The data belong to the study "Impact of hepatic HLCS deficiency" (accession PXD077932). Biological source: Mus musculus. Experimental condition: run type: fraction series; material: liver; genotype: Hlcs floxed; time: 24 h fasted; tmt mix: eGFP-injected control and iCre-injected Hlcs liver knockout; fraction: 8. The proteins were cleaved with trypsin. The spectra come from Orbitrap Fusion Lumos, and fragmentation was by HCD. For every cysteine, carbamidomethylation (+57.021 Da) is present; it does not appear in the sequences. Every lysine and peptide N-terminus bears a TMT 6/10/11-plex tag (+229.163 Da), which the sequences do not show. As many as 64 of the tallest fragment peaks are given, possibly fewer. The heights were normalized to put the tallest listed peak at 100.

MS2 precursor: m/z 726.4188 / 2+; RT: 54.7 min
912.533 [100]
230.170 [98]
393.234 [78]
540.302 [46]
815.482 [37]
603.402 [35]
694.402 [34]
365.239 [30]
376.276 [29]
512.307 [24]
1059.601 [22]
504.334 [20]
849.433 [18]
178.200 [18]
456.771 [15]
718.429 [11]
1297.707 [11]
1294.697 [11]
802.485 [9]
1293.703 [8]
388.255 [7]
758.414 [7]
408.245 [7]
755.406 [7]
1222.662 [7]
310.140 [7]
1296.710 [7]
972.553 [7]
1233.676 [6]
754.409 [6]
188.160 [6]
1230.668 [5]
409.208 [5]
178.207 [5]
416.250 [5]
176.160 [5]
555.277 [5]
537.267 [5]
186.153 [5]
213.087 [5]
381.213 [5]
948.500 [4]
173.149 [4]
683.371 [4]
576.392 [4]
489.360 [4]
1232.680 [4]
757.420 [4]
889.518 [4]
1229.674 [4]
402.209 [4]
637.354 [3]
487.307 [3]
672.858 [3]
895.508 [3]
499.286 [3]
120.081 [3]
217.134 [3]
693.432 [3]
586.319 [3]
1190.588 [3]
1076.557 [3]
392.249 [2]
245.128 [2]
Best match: YFPPDVQK [confident]
Modified residues: only the fixed ones; Molecular formula: C64[13C]8H108N12[15N]2O17; Precursor error: +0.3 ppm; Bond coverage: 7 of 7; Neutral mass: 1450.823 Da; Residues whose order the peaks leave open: none
Fragment ions: 120.08: F immonium, 213.09: internal-PD, 217.13: internal-FP-28, 230.17: cleaved tag, 245.13: internal-FP, 310.14: internal-PPD, 365.24: a1, 376.28: y1, 393.23: b1, 408.25: y5(2+), 409.21: internal-PPDV, 456.77: y6(2+), 487.31: y2-17, 504.33: y2, 512.31: a2, 537.27: internal-PPDVQ, 540.30: b2, 603.40: y3, 637.35: b3, 718.43: y4, 815.48: y5, 849.43: b5, 895.51: y6-17, 912.53: y6, 948.50: b6, 1059.60: y7, 1076.56: b7